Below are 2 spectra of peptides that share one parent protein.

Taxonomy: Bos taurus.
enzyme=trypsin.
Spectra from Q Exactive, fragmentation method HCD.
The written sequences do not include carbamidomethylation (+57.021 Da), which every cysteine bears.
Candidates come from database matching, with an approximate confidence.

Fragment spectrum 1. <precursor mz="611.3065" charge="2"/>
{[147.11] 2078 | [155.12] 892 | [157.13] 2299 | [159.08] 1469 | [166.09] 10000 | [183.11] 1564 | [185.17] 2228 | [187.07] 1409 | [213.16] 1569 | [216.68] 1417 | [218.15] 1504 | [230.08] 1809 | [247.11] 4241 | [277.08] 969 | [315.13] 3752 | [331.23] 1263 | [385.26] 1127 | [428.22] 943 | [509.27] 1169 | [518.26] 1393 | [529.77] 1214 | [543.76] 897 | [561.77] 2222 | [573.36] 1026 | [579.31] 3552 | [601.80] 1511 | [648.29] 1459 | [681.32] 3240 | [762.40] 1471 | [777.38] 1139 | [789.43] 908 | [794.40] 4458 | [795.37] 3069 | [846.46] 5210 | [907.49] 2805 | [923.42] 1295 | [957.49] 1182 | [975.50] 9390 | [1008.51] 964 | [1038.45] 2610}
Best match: VM[Oxidation]EGSELELAK [firm]
Annotation:
147.11,y1+
218.15,y2+
331.23,y3+
573.36,y5+
789.43,y7+
846.46,y8+
975.50,y9+
561.77,y10++
247.11,b2+
957.49,y9-H2O+
529.77,y10-CH4SO++
183.11,b2-CH4SO+
579.31,prec-CH4SO++
Probably co-isolated: ALDGAFTEENR, charge 2, m/z 611.79; its peaks: b5+ 428.22, y5+ 648.29, y8+ 923.42, y9+ 1038.45

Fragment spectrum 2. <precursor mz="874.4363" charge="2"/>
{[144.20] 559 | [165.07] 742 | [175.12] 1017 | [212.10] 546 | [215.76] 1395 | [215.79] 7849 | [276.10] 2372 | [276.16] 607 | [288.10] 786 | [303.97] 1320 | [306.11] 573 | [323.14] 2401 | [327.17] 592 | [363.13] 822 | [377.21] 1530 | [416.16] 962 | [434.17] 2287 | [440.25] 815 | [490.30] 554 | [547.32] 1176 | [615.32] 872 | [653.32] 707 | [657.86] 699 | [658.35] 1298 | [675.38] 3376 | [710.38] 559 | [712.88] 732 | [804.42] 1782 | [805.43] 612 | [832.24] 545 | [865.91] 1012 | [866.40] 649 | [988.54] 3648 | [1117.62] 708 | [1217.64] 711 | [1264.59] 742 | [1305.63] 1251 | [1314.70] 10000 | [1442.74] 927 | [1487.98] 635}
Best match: ASM[Oxidation]QPTQIAEGAGITTR [firm]
Annotation:
175.12,y1+
276.16,y2+
377.21,y3+
490.30,y4+
547.32,y5+
675.38,y7+
804.42,y8+
988.54,y10+
1217.64,y12+
1314.70,y13+
657.86,y13++
1442.74,y14+
306.11,b3+
434.17,b4+
658.35,y7-NH3+
712.88,y14-H2O++
288.10,b3-H2O+
416.16,b4-H2O+
865.91,prec-NH3++
276.10,int M[Oxidation]Q
327.17,int QPT
363.13,int SM[Oxidation]Q

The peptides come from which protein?
Nuclear mitotic apparatus protein 1 (NUMA1, A0ABI0P0E9).